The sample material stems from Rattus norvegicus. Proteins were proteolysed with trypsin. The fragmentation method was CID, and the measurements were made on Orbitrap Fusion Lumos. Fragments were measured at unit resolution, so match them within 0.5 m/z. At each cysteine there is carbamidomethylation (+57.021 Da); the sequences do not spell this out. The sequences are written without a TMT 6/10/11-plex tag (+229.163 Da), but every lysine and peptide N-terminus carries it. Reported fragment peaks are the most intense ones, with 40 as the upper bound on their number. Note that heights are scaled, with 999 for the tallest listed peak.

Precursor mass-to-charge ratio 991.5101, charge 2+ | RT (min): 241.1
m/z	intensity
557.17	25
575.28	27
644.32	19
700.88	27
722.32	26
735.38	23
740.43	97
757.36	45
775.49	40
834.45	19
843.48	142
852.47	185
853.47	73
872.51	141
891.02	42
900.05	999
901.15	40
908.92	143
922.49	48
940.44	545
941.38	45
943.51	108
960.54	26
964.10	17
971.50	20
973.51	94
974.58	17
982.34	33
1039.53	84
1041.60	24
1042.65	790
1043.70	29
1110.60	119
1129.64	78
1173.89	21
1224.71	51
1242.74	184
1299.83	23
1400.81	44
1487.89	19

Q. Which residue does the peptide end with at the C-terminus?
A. Phenylalanine, i.e. F.

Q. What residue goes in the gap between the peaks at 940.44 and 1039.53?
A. The interval measures 99.09 and matches valine (V), residue mass 99.07.

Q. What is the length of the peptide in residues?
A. Length: 17 residues.

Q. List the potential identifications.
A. LEEGDVAVSLGTSDTLF, probability 0.99

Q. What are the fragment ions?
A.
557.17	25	none
575.28	27	none
644.32	19	none
700.88	27	none
722.32	26	y7-H2O
735.38	23	none
740.43	97	y7
757.36	45	none
775.49	40	none
834.45	19	none
843.48	142	none
852.47	185	none
853.47	73	none
872.51	141	b6
891.02	42	none
900.05	999	none
901.15	40	none
908.92	143	none
922.49	48	y9-H2O
940.44	545	y9
941.38	45	y9 M+1
943.51	108	b7
960.54	26	none
964.10	17	none
971.50	20	none
973.51	94	none
974.58	17	none
982.34	33	none
1039.53	84	y10
1041.60	24	none
1042.65	790	b8
1043.70	29	b8 M+1
1110.60	119	y11
1129.64	78	b9
1173.89	21	none
1224.71	51	b10-H2O
1242.74	184	b10
1299.83	23	b11
1400.81	44	b12
1487.89	19	b13

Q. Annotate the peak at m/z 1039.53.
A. Assignment for m/z 1039.53: y10, i.e. the last 10 residues (VSLGTSDTLF), charge 1+.

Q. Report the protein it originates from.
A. Xylulose kinase (Xylb, Q3MIF4), residues 290 to 306.